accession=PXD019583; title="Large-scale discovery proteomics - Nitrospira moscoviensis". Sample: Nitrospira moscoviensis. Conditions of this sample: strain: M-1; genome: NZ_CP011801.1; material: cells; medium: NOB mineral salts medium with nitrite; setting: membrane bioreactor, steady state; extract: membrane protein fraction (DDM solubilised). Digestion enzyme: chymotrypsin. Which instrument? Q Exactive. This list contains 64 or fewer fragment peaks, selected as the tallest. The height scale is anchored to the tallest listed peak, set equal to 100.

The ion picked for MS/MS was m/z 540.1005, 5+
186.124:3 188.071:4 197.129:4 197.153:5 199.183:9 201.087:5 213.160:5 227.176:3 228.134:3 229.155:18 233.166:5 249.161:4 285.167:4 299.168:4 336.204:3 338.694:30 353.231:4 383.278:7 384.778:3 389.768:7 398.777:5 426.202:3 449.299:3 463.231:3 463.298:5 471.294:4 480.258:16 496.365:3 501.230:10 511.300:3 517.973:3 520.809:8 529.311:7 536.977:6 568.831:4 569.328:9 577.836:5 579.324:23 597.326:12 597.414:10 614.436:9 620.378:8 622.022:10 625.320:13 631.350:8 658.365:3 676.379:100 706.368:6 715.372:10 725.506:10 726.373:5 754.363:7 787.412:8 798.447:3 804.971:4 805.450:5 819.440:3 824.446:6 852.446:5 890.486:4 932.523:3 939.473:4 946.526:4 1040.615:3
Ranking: {"LIRITKAEDGGIGARGPWEPVRTGF": "99%"}
Chemical formula: C121H194N36O34
Calculated mass: 2695.4558 Da
Mass error: +3.8 ppm
Matched intensity: 65%
Bond coverage: 17 of 24
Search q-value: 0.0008
Labelled peaks:
186.124 3 ?
188.071 4 ?
197.129 4 int(PV)
197.153 5 ?
199.183 9 a2
201.087 5 int(AE)
213.160 5 ?
227.176 3 b2
228.134 3 int(GGI)
229.155 18 ?
233.166 5 ?
249.161 4 ?
285.167 4 int(GAR)
299.168 4 ?
336.204 3 ?
338.694 30 y6^2+
353.231 4 int(PVR)
383.278 7 b3
384.778 3 ?
389.768 7 b7-18^2+
398.777 5 b7^2+
426.202 3 ?
449.299 3 ?
463.231 3 y4-17
463.298 5 b8^2+
471.294 4 ?
480.258 16 y4
496.365 3 b4
501.230 10 ?
511.300 3 int(PVRTG)
517.973 3 b15^3+
520.809 8 b9^2+
529.311 7 ?
536.977 6 b16^3+
568.831 4 b11-18^2+
569.328 9 b17^3+
577.836 5 b11^2+
579.324 23 y5
597.326 12 ?
597.414 10 b5
614.436 9 ?
620.378 8 ?
622.022 10 ?
625.320 13 ?
631.350 8 b18^3+
658.365 3 y6-18
676.379 100 y6
706.368 6 y13-18^2+
715.372 10 y13^2+
725.506 10 b6
726.373 5 ?
754.363 7 ?
787.412 8 y7-18
798.447 3 ?
804.971 4 b16^2+
805.450 5 ?
819.440 3 ?
824.446 6 ?
852.446 5 ?
890.486 4 ?
932.523 3 ?
939.473 4 ?
946.526 4 b18^2+
1040.615 3 b9